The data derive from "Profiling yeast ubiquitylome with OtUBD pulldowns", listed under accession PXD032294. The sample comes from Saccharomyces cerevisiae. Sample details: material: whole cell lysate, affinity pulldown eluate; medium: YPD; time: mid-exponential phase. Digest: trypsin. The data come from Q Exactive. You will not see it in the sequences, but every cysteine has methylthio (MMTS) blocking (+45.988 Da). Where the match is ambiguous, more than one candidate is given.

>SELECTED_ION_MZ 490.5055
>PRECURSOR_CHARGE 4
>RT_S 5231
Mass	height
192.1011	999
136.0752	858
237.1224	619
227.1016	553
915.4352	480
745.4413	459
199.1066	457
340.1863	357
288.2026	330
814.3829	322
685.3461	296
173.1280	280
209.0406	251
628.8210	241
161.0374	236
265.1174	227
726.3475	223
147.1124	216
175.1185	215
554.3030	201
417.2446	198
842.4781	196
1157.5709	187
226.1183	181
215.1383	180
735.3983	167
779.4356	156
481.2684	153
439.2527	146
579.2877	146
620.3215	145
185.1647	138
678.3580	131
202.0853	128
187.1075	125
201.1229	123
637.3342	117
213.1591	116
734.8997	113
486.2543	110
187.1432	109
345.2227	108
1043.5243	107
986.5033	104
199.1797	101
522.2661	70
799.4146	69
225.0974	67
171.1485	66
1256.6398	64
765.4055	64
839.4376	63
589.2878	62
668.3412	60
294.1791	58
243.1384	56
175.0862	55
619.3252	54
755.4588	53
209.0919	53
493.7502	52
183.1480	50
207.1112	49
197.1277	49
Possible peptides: {"YTPELVVNKTEMHELR": "99%"}
Chemical formula: C86H139N23O27S
Mass error: -0.1 ppm
Matched intensity: 56%
Taxon: Saccharomyces cerevisiae
Measured neutral mass: 1957.993 Da
Interpreted peaks:
imm(Y) 136.0752
y1 175.1185
LV-28 internal 185.1647
TP internal 199.1066
PE-18 internal 209.0919
LV internal 213.1591
PE internal 227.1016
a2 237.1224
b2 265.1174
y2 288.2026
PEL internal 340.1863
y3 417.2446
PELV internal 439.2527
y8(2+) 522.2661
y4 554.3030
y9(2+) 579.2877
y10(2+) 628.8210
y11(2+) 678.3580
y5 685.3461
y12(2+) 734.8997
y12(2+)+i 735.3983
y13(2+) 799.4146
y6 814.3829
y14-17(2+) 839.4376
y7 915.4352
y8 1043.5243
y9 1157.5709
y10 1256.6398